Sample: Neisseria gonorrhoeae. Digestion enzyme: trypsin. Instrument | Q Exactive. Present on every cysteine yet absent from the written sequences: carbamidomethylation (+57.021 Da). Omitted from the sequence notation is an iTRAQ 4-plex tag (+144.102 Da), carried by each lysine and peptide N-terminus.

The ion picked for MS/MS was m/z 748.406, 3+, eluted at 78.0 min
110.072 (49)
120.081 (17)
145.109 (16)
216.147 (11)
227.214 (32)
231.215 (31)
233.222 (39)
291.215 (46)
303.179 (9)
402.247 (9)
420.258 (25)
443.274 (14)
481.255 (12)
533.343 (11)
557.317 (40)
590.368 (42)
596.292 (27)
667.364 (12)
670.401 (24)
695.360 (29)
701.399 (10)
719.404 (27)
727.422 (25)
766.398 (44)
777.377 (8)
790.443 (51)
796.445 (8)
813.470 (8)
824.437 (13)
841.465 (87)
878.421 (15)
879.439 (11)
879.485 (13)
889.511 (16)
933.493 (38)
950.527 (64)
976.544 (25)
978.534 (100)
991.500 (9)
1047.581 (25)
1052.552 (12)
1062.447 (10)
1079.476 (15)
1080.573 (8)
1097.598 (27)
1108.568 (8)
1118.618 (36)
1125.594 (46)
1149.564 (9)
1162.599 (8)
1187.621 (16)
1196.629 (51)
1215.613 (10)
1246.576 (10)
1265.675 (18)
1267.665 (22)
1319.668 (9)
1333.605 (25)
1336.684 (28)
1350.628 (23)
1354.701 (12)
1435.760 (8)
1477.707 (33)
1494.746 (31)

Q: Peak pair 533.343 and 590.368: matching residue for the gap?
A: Difference 57.025, in line with glycine (G) (residue mass 57.021).

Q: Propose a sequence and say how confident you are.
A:
1) ALNNLGNHFAASVAEGLEK, probability 99%

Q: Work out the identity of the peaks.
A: immonium H = 110.07, immonium F = 120.08, intact tag = 145.11, b1+ = 216.15, y1+ = 291.22, y2-H2O+ = 402.25, y2+ = 420.26, b3+ = 443.27, b8-NH3++ = 481.26, y3+ = 533.34, b4+ = 557.32, y4+ = 590.37, b5+ = 670.40, y5-H2O+ = 701.40, y5+ = 719.40, b6+ = 727.42, y6+ = 790.44, a7+ = 813.47, b7-NH3+ = 824.44, b7+ = 841.47, y7+ = 889.51, y8+ = 976.54, y9+ = 1047.58, a9+ = 1097.60, b9-NH3+ = 1108.57, y10+ = 1118.62, b9+ = 1125.59, b10+ = 1196.63, b11+ = 1267.67, b12-H2O+ = 1336.68, b12+ = 1354.70, b13-H2O+ = 1435.76

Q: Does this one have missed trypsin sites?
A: None were missed.

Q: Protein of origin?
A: Glycine--tRNA ligase beta subunit (glyS, Q5F4Y7), residues 19 to 37.

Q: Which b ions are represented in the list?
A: b1, b3, b4, b5, b6, b7, b9, b10, b11 and b12.